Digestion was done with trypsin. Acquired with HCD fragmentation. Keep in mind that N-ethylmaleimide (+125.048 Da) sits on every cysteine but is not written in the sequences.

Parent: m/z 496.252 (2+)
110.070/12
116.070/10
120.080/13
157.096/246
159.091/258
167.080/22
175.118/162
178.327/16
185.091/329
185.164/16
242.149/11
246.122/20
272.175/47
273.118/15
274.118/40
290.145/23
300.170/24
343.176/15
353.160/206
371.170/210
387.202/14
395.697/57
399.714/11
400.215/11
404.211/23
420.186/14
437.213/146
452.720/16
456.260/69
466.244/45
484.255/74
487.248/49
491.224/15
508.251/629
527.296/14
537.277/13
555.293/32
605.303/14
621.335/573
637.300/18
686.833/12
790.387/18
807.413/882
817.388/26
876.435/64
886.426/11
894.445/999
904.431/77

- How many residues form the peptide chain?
  8 residues long.

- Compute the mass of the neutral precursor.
  Multiplying (m/z − 1.00728) by 2 gives a neutral mass of 990.489 Da.

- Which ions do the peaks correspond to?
  y1 +R 175.118 | y2 +D 290.145 | y3 +F 437.213 | y4 +A 508.251 | y5 +L 621.335 | y6 +W 807.413 | y6 2+ 404.211 | y7 +S 894.445 | b2 +PS 185.091 | b3 +W 371.170 | b4 +L 484.255 | b5 +A 555.293 | b7 +FD 817.388 | y2-NH3 273.118 | y3-NH3 420.186 | y4-NH3 491.224 | y6-NH3 790.387 | y6-NH3 2+ 395.697 | y7-H2O 876.435 | b2-H2O 167.080 | b3-H2O 353.160 | b4-H2O 466.244 | b5-H2O 537.277 | a2 157.096 | a3 343.176 | a4 456.260 | a5 527.296 | precursor-H2O 2+ 487.248 | internal SW-CO 246.122 | internal WL-CO 272.175 | internal SW 274.118 | internal WL 300.170 | internal SWL 387.202 | imm F 120.080 | imm W 159.091

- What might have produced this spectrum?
  PSWLAFDR (0.99)